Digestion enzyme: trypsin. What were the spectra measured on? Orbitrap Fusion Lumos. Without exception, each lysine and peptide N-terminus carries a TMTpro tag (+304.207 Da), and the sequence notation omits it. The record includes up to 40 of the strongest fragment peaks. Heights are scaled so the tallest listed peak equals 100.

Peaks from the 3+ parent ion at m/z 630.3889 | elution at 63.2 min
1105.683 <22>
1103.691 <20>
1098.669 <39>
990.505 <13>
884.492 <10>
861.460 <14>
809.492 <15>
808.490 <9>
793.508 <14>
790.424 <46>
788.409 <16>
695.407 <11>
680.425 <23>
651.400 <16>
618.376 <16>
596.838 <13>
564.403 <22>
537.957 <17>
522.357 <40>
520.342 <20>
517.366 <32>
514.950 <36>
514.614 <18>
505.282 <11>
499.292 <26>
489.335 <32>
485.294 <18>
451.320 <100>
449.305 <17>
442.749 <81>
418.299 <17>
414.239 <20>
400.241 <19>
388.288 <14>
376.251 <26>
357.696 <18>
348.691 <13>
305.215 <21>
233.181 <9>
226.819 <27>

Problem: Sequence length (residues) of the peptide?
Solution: Length: 13 residues.

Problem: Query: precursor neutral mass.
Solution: 1888.145 Da [(m/z − 1.00728) × 3].

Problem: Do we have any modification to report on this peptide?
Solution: No modifications to list.

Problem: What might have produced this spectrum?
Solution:
1) HGGTGLGLVITQK (near certain)

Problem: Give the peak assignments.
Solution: 451.320 y1, 680.425 y3, 793.508 y4, 499.292 b2, 357.696 b5^2, 414.239 b6^2, 884.492 b7, 442.749 b7^2, 348.691 b5-H2O^2, 305.215 cleaved tag